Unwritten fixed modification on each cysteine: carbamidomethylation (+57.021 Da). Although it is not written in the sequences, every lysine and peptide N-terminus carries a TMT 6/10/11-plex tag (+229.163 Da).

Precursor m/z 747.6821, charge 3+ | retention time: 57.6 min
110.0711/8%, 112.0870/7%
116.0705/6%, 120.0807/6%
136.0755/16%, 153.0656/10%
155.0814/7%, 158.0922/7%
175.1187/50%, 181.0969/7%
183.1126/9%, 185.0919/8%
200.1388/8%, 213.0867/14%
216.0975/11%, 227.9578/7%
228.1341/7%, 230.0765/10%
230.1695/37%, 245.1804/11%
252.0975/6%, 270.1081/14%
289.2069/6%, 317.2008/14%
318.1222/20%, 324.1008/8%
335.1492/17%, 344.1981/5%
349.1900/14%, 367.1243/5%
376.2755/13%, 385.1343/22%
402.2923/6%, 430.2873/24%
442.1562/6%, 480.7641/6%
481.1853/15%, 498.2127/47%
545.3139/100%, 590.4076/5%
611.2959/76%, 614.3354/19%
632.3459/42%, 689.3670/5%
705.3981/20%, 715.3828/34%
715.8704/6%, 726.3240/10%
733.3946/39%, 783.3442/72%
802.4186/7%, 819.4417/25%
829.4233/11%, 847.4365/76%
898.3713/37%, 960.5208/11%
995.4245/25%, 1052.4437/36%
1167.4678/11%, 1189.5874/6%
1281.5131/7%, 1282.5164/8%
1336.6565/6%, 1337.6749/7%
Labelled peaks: 175.12 (y1 +R), 335.15 (y2 +C), 498.21 (y3 +Y), 611.30 (y4 +I), 726.32 (y5 +D), 783.34 (y6 +G), 898.37 (y7 +D), 995.42 (y8 +P), 1052.44 (y9 +G), 1167.47 (y10 +D), 1281.51 (y11 +N), 317.20 (b1 +S), 430.29 (b2 +L), 545.31 (b3 +D), 632.35 (b4 +S), 733.39 (b5 +T), 847.44 (b6 +N), 960.52 (b7 +L), 1189.59 (b9 +ND), 158.09 (y1-NH3), 318.12 (y2-NH3), 481.19 (y3-NH3), 614.34 (b4-H2O), 715.38 (b5-H2O), 829.42 (b6-H2O), 289.21 (a1), 402.29 (a2), 705.40 (a5), 819.44 (a6), 155.08 (internal-GP), 185.09 (internal-PD-CO), 200.14 (internal-NL-CO), 213.09 (internal-PD), 216.10 (internal-TN), 228.13 (internal-NL), 230.08 (internal-ND), 270.11 (internal-DGP), 324.10 (internal-YC), 385.13 (internal-DGPD), 112.09 (imm. R-NH3), 136.08 (imm. Y), 230.17 (cleaved tag), 1282.52 (y11 isotope)
Leading candidate: SLDSTNLNDGPDGDIYCR (confidence 99%)
Modifications: only the fixed ones | Molecular formula: C89[13C]4H146N25[15N]O36S | Error: +1.2 ppm | Matched intensity: 87% | Cleavages seen: 17 of 17 | Residues the ladder does not order: none

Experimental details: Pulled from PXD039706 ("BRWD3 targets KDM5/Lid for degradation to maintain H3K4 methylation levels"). The sample was prepared from Drosophila melanogaster. Recorded for this sample: material: embryos; time: 18-24 h after egg laying; extract: anti-HA immunoprecipitation; mixed conditions: BRWD3-HA IP and Oregon-R control IP, 3 replicates each. Proteins were subjected to digestion with trypsin. Instrument: Orbitrap Fusion (fragmentation by HCD).